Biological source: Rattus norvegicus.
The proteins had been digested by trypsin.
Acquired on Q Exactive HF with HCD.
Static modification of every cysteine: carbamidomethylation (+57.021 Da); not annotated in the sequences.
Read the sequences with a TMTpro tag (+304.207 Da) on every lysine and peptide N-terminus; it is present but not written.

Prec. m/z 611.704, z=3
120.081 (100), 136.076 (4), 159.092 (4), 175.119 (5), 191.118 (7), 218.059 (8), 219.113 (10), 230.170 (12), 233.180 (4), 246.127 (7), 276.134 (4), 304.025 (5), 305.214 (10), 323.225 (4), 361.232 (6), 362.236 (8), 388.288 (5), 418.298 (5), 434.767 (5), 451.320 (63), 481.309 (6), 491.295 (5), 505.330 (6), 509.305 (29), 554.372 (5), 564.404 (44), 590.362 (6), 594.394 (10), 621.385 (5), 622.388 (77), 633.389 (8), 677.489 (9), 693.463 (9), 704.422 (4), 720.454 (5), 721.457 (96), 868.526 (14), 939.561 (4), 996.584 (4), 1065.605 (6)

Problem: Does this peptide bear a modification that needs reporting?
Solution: No, there is none to report.

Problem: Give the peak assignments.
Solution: 451.320 is y1 | 564.404 is y2 | 677.489 is y3 | 362.236 is b1 | 509.305 is b2 | 622.388 is b3 | 721.457 is b4 | 868.526 is b5 | 939.561 is b6 | 996.584 is b7 | 491.295 is b2-H2O | 481.309 is a2 | 594.394 is a3 | 693.463 is a4 | 191.118 is int FA-CO | 218.059 is int GC | 219.113 is int FA | 276.134 is int FAG | 120.081 is F immonium | 305.214 is tag ion

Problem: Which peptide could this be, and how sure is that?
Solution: GFLVFAGCLLK (firm, 99%)

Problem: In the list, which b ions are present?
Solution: b1, b2, b3, b4, b5, b6 and b7.

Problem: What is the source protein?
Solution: D-beta-hydroxybutyrate dehydrogenase, mitochondrial (Bdh1, P29147), residues 79 to 89.

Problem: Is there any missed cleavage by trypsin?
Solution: Zero.